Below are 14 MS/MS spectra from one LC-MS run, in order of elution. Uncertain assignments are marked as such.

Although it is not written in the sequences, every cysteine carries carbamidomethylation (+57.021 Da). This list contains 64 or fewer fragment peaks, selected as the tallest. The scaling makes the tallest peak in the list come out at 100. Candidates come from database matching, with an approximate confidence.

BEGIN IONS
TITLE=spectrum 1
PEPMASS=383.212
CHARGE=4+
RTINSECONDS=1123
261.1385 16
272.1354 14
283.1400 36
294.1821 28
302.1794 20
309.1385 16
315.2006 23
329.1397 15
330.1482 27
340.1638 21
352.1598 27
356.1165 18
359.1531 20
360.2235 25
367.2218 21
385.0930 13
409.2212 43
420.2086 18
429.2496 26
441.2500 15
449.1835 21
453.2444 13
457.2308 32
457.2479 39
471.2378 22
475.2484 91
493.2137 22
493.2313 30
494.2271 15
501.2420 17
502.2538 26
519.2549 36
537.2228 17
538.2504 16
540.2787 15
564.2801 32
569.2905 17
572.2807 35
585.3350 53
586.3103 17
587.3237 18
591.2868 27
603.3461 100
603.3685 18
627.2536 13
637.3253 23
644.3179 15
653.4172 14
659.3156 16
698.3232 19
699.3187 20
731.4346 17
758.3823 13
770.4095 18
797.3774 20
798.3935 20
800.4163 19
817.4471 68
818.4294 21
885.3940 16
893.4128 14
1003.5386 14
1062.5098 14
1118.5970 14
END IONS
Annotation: 360.2235 is y3 +NVK | 475.2484 is y4 +D | 603.3461 is y5 +K | 302.1794 is y5++ | 817.4471 is y7 +DV | 409.2212 is y7++ | 1003.5386 is y9 +SV | 457.2479 is y4-H2O | 585.3350 is y5-H2O | 586.3103 is y5-NH3 | 800.4163 is y7-NH3 | 453.2444 is b5-NH3 | 359.1531 is GSVD internal
Best match: LKGNGGSVDVKDNVK (prob. 90%)
Modifications: none; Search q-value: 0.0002; Order not shown by the fragments: L1-G6, S7-V8, D9-V10, N13-K15

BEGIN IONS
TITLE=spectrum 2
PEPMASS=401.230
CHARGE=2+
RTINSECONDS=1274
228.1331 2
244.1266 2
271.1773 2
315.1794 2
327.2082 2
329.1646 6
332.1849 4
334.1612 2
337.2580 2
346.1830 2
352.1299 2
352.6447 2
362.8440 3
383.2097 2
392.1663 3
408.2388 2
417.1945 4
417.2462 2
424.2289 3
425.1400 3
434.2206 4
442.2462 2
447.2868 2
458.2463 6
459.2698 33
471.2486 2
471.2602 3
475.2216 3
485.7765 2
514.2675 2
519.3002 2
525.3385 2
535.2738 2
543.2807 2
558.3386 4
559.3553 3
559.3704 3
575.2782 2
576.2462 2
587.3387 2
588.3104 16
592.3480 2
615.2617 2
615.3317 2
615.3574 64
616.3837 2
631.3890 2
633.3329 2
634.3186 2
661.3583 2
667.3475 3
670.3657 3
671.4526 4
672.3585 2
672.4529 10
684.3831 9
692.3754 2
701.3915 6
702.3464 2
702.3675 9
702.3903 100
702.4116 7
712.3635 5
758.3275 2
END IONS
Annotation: 346.1830 is y3 +NGR | 459.2698 is y4 +L | 558.3386 is y5 +V | 615.3574 is y6 +G | 702.3903 is y7 +S | 244.1266 is b3 +VSG | 442.2462 is y4-NH3 | 684.3831 is y7-H2O | 228.1331 is LN internal
Best match: VSGVLNGR (prob. 99%)
Modifications: none; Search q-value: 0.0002; Order not shown by the fragments: N6-R8

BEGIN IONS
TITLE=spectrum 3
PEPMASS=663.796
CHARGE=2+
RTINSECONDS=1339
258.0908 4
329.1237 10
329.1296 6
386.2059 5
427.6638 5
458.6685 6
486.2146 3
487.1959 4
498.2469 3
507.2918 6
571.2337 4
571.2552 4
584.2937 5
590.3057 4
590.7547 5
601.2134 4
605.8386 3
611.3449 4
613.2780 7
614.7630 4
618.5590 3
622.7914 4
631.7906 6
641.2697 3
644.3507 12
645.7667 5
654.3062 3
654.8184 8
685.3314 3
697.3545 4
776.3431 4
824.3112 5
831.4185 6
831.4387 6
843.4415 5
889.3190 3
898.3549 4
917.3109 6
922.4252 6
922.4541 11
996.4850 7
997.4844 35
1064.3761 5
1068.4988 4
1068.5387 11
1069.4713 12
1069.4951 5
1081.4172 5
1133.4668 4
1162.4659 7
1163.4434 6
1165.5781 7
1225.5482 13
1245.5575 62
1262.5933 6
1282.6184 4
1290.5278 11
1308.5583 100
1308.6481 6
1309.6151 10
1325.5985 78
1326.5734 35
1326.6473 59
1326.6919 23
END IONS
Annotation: 507.2918 is y4 | 644.3507 is y5 +H | 922.4541 is y7 +YD | 1069.4713 is y8 +M[+15.9949] | 1081.4172 is b8 | 590.7547 is y9-H2O++ | 917.3109 is b7-NH3 | 458.6685 is b7-H2O++ | 1064.3761 is b8-NH3 | 1162.4659 is b9-H2O | 1163.4434 is b9-NH3 | 631.7906 is precursor-CH4SO++ | 1326.5734 is precursor
Best match: QEM[+15.9949]YDHNFVK (prob. 90%)
Modifications: oxidation on M3; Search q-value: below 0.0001; Order not shown by the fragments: Q1-E2, Y4-D5, N7-F8, V9-K10

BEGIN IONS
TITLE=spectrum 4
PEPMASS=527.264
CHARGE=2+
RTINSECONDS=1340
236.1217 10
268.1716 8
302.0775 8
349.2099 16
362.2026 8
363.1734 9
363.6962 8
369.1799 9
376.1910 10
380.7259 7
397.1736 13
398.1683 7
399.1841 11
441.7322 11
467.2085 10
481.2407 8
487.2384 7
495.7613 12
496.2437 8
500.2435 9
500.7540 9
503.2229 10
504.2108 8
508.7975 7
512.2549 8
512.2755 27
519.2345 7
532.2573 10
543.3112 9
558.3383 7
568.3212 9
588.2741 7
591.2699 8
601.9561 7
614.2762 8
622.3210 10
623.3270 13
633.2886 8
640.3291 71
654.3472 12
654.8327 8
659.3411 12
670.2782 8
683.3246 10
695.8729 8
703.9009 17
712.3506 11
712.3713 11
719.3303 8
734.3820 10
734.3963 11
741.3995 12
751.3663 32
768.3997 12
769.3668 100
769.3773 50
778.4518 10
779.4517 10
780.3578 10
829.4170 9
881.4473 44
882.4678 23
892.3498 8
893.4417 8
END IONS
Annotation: 349.2099 is y3 +TTK | 512.2755 is y4 +Y | 640.3291 is y5 +Q | 769.3773 is y6 +E | 882.4678 is y7 +L | 441.7322 is y7++ | 622.3210 is y5-H2O | 751.3663 is y6-H2O | 376.1910 is y6-H2O++ | 397.1736 is b4-NH3
Best match: GNLEQYTTK (prob. 99%)
Modifications: none; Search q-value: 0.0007; Order not shown by the fragments: G1-N2, T7-K9

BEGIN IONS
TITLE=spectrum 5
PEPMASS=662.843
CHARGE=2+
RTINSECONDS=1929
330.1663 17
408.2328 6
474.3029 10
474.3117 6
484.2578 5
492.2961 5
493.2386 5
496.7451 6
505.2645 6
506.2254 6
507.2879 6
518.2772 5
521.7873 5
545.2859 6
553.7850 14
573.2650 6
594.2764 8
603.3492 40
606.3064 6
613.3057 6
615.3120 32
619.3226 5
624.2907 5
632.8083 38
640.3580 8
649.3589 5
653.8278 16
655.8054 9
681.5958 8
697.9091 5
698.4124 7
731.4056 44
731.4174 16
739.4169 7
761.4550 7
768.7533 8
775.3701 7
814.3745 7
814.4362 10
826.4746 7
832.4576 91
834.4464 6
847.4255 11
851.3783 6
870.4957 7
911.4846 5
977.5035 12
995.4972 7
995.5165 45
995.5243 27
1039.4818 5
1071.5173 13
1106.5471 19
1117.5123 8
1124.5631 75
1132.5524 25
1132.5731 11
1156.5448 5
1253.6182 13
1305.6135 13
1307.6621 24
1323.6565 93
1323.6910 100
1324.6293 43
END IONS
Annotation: 474.3029 is y4 | 603.3492 is y5 +E | 731.4056 is y6 +Q | 832.4576 is y7 +T | 995.5165 is y8 +Y | 1124.5631 is y9 +E | 619.3226 is y10++ +I | 330.1663 is b3 +SIE | 594.2764 is b5 +YT | 851.3783 is b7 +QE | 814.4362 is y7-H2O | 977.5035 is y8-H2O | 1106.5471 is y9-H2O | 553.7850 is y9-H2O++ | 1132.5524 is b10-H2O | 653.8278 is precursor-H2O++
Best match: SIEYTQESVLR (prob. 99%)
Modifications: none; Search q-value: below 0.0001; Order not shown by the fragments: S8-R11

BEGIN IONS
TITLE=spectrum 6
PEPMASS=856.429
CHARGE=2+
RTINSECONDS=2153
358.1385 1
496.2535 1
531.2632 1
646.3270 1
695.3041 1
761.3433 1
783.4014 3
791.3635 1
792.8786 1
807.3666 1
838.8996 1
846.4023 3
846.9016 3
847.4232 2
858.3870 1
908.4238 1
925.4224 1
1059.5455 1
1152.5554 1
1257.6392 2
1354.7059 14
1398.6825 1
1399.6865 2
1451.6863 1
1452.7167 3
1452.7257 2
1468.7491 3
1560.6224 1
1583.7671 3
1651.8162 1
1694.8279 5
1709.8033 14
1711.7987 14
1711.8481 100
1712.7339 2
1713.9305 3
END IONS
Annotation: 496.2535 is y4 | 783.4014 is y7 +STV | 1059.5455 is y9 +YI | 1257.6392 is y11 +PT | 1354.7059 is y12 +P | 1468.7491 is y13 +N | 1583.7671 is y14 +D | 358.1385 is b3 +QDN | 847.4232 is precursor-H2O++
Best match: QDNPPTYISTVTYGR (prob. 90%)
Modifications: none; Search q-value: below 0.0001; Order not shown by the fragments: P5-T6, Y7-I8, S9-V11, T12-R15

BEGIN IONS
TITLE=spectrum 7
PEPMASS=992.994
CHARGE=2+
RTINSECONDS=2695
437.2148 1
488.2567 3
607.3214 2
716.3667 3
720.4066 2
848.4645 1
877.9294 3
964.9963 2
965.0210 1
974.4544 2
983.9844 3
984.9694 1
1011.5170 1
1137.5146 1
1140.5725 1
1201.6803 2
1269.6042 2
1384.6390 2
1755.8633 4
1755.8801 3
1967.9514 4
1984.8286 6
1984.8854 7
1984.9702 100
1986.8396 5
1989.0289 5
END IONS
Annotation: 437.2148 is y3 +FDR | 607.3214 is y5 +GL | 720.4066 is y6 +L | 848.4645 is y7 +Q | 1140.5725 is y9 +EY | 1269.6042 is y10 +E | 1384.6390 is y11 +D | 877.9294 is y14++ +KEI | 488.2567 is b4 | 716.3667 is b6 +ID | 974.4544 is b8 +EE | 1137.5146 is b9 +Y | 983.9844 is precursor-H2O++ | 1984.9702 is precursor
Best match: VMKEIDEEYQLGLFDR (prob. 99%)
Modifications: none; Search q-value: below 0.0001; Order not shown by the fragments: V1-M2, K3-E4, G12-L13, F14-R16

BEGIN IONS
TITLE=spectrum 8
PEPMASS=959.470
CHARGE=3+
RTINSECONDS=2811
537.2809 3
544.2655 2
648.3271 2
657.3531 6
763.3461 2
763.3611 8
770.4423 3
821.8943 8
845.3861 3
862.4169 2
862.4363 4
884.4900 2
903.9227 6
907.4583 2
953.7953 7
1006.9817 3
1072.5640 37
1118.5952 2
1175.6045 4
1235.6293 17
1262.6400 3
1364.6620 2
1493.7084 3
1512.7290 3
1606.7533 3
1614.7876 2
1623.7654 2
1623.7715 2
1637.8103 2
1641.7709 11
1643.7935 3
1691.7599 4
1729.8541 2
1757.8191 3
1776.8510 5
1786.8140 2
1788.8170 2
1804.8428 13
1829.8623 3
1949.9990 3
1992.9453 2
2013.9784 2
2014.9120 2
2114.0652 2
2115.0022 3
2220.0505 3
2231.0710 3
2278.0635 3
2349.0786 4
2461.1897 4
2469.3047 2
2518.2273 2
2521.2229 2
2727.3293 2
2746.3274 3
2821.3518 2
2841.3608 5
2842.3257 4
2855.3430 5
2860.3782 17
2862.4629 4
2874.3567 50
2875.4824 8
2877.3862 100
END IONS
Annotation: 648.3271 is y6 | 763.3611 is y7 +D | 862.4169 is y8 +V | 1072.5640 is y10 +PI | 1235.6293 is y11 +Y | 1364.6620 is y12 +E | 1614.7876 is y14 +SY | 1829.8623 is y17 +AGS | 1992.9453 is y18 +Y | 2220.0505 is y20 +LN | 544.2655 is b5 | 657.3531 is b6 +I | 770.4423 is b7 +L | 884.4900 is b8 +N | 1118.5952 is b10 +YA | 1175.6045 is b11 +G | 1262.6400 is b12 +S | 1512.7290 is b14 +SY | 1641.7709 is b15 +E | 1804.8428 is b16 +Y | 2114.0652 is b19 +PIV | 845.3861 is y8-NH3 | 1623.7654 is b15-H2O | 1786.8140 is b16-H2O | 1776.8510 is a16 | 953.7953 is precursor-NH3+++
Best match: SDNKVILNYAGSSYEYPIVDSTIGDR (prob. 99%)
Modifications: none; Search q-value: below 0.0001; Order not shown by the fragments: S1-V5, S13-Y14, P17-I18, S21-R26

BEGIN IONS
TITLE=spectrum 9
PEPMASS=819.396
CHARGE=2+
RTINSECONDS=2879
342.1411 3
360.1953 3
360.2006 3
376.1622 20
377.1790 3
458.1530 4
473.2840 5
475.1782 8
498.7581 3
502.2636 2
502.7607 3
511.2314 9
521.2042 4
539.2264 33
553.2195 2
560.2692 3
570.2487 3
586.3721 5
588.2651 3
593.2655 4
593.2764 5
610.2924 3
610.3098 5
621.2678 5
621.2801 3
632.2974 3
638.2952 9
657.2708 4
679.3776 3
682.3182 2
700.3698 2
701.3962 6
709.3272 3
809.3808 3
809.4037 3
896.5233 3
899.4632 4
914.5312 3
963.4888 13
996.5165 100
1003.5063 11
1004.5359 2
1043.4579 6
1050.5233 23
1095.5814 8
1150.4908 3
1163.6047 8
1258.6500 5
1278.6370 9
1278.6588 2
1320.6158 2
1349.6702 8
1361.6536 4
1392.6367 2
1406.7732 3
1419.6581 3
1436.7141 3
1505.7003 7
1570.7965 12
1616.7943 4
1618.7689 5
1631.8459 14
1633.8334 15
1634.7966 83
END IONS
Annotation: 360.2006 is y3 +NAR | 473.2840 is y4 +I | 586.3721 is y5 +L | 701.3962 is y6 +D | 963.4888 is y8 +FD | 1050.5233 is y9 +S | 1163.6047 is y10 +L | 1278.6370 is y11 +D | 1349.6702 is y12 +A | 1436.7141 is y13 +S | 475.1782 is b5 | 588.2651 is b6 +L | 1392.6367 is b13 | 1419.6581 is y13-NH3 | 342.1411 is b4-H2O | 458.1530 is b5-NH3 | 570.2487 is b6-H2O | 560.2692 is a6
Best match: NSSADLSFDDLINAR (prob. 99%)
Modifications: none; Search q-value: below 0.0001; Order not shown by the fragments: N1-S2, F8-D9, A14-R15

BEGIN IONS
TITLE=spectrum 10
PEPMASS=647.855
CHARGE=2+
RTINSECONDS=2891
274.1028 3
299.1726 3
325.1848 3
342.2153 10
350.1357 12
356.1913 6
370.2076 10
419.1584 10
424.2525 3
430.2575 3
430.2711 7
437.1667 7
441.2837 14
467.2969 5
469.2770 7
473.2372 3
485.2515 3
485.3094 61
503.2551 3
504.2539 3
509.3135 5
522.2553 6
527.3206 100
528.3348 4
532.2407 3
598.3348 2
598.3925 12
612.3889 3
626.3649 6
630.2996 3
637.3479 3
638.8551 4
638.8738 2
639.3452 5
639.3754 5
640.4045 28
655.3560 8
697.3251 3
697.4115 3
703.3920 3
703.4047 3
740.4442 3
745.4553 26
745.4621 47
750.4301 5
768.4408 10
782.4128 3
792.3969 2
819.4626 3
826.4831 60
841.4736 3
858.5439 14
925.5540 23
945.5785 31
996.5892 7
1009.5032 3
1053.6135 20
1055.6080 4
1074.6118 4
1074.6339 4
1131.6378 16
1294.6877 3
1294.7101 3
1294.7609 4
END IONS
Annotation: 485.3094 is y5 | 598.3925 is y6 +I | 745.4621 is y7 +F | 858.5439 is y8 +I | 945.5785 is y9 +S | 1074.6118 is y10 +E | 1131.6378 is y11 +G | 350.1357 is b3 +YGE | 437.1667 is b4 +S | 697.3251 is b6 +IF | 419.1584 is b4-H2O | 532.2407 is b5-H2O | 792.3969 is b7-H2O | 638.8551 is precursor-H2O++ | 639.3452 is precursor-NH3++ | 1294.7101 is precursor | 274.1028 is GES internal
Best match: YGESIFIPLGAK (prob. 99%)
Modifications: none; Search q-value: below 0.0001; Order not shown by the fragments: P8-K12
Probable co-eluting peptide: AGIGAVWLPPVSK (2+), giving 299.1726 is b4 | 370.2076 is b5 | 469.2770 is b6 | 527.3206 is y5 | 640.4045 is y6 | 655.3560 is b7 | 768.4408 is b8 | 826.4831 is y7 | 925.5540 is y8 | 996.5892 is y9 | 1053.6135 is y10

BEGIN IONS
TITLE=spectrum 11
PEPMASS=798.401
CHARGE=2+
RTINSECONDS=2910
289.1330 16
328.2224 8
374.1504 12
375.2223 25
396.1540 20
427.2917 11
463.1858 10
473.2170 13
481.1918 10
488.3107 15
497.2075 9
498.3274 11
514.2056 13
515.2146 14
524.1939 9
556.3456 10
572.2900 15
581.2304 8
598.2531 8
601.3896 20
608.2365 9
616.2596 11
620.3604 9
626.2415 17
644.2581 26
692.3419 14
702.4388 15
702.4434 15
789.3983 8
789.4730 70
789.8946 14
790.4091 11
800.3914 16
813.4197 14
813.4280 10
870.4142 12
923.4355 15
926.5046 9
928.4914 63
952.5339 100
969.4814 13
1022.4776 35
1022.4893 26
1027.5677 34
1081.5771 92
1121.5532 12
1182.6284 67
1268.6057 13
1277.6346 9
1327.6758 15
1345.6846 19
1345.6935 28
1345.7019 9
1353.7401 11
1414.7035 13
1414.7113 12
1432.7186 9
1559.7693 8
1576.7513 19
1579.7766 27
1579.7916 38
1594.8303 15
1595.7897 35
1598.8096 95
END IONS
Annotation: 375.2223 is y3 +DIK | 488.3107 is y4 +L | 601.3896 is y5 +L | 702.4388 is y6 +T | 789.4730 is y7 +S | 952.5339 is y8 +Y | 1081.5771 is y9 +E | 1182.6284 is y10 +T | 1345.6846 is y11 +Y | 1432.7186 is y12 +S | 515.2146 is b4 | 644.2581 is b5 +E | 1327.6758 is y11-H2O | 1414.7113 is y12-H2O | 396.1540 is b3-H2O | 497.2075 is b4-H2O | 626.2415 is b5-H2O | 616.2596 is a5 | 789.3983 is precursor-H2O++ | 789.8946 is precursor-NH3++ | 1595.7897 is precursor | 328.2224 is TLL internal | 481.1918 is SYTE internal
Best match: YSYTEYSTLLDIK (prob. 99%)
Modifications: none; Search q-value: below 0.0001; Order not shown by the fragments: D11-K13

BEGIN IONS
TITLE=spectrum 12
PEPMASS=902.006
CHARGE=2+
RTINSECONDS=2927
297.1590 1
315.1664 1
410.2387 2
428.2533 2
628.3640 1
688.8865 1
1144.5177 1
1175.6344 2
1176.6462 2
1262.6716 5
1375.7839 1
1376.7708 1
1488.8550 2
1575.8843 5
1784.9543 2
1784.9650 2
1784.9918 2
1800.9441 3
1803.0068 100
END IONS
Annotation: 1175.6344 is y9 | 1262.6716 is y10 +S | 1375.7839 is y11 +L | 1488.8550 is y12 +L | 1575.8843 is y13 +S | 315.1664 is b3 +NIS | 428.2533 is b4 +L | 628.3640 is b6 +LS | 297.1590 is b3-H2O | 410.2387 is b4-H2O | 1803.0068 is precursor | 1176.6462 is y9 M+1
Best match: NISLLSPEKIQEYIR (prob. 90%)
Modifications: none; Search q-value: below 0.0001; Order not shown by the fragments: N1-I2, P7-R15

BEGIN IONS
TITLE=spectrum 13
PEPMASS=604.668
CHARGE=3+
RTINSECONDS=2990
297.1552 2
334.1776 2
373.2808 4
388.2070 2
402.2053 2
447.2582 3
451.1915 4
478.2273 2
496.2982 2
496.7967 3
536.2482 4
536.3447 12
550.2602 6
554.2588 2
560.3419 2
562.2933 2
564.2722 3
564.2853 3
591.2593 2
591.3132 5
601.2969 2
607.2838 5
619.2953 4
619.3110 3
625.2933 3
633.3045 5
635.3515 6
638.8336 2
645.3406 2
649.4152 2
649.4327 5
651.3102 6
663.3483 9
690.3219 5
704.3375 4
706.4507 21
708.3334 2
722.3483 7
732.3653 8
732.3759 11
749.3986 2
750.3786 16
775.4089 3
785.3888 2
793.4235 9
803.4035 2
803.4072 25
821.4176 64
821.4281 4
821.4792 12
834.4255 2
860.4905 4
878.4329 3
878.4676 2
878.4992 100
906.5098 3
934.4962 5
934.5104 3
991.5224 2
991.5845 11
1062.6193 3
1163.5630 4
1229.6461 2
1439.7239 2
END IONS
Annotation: 373.2808 is y3 +LLK | 536.3447 is y4 +Y | 649.4327 is y5 +I | 706.4507 is y6 +G | 821.4792 is y7 +D | 878.4992 is y8 +G | 991.5845 is y9 +L | 496.2982 is y9++ | 1062.6193 is y10 +A | 550.2602 is b5 | 663.3483 is b6 +L | 750.3786 is b7 +S | 821.4176 is b8 +A | 934.4962 is b9 +L | 991.5224 is b10 +G | 1163.5630 is b12 +DG | 638.8336 is b13++ +I | 1439.7239 is b14 +Y | 860.4905 is y8-H2O | 645.3406 is b6-H2O | 732.3653 is b7-H2O | 803.4035 is b8-H2O | 402.2053 is b8-H2O++ | 635.3515 is a6 | 793.4235 is a8 | 906.5098 is a9 | 334.1776 is GIY internal | 447.2582 is GIYL internal | 451.1915 is PHTD internal | 651.3102 is PHTDLS internal | 496.7967 is y9++ M+1
Best match: VPHTDLSALGDGIYLLK (prob. 99%)
Modifications: none; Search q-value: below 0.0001; Order not shown by the fragments: V1-D5, L15-K17

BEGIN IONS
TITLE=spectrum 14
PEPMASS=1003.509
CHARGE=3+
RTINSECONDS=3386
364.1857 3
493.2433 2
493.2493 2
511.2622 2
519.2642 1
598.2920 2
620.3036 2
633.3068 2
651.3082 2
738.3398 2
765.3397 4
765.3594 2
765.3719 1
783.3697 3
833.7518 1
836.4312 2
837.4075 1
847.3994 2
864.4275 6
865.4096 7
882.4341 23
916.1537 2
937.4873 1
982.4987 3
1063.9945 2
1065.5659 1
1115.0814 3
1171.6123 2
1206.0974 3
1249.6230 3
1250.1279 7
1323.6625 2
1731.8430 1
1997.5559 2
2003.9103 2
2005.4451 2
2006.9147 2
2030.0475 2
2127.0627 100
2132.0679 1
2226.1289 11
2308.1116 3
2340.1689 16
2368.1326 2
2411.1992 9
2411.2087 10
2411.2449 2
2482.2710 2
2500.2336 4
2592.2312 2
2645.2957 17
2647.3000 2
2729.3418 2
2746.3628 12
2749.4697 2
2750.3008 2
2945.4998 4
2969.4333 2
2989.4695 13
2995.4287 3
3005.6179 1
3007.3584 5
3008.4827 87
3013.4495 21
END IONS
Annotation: 2127.0627 is y19 | 2226.1289 is y20 +V | 2340.1689 is y21 +N | 2411.2087 is y22 +A | 1206.0974 is y22++ | 1249.6230 is y23++ +S | 2645.2957 is y24 +F | 2746.3628 is y25 +T | 364.1857 is b3 +YVT | 511.2622 is b4 +F | 598.2920 is b5 +S | 783.3697 is b7 +AN | 882.4341 is b8 +V | 2729.3418 is y25-NH3 | 493.2433 is b4-H2O | 651.3082 is b6-H2O | 765.3594 is b7-H2O | 864.4275 is b8-H2O | 865.4096 is b8-NH3 | 3008.4827 is precursor | 1250.1279 is y23++ M+1
Best match: YVTFSANVPTGDVDYLM[+15.9949]VRPMGTFAIK (prob. 60%); or YVTFSANVPTGDVDYLMVRPM[+15.9949]GTFAIK (prob. 30%)

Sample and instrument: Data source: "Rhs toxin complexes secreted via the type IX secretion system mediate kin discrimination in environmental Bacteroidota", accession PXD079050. In terms of species, the sample is from Chryseobacterium nematophagum. The proteins underwent trypsin digestion. The mass spectrometer used for acquisition was timsTOF HT.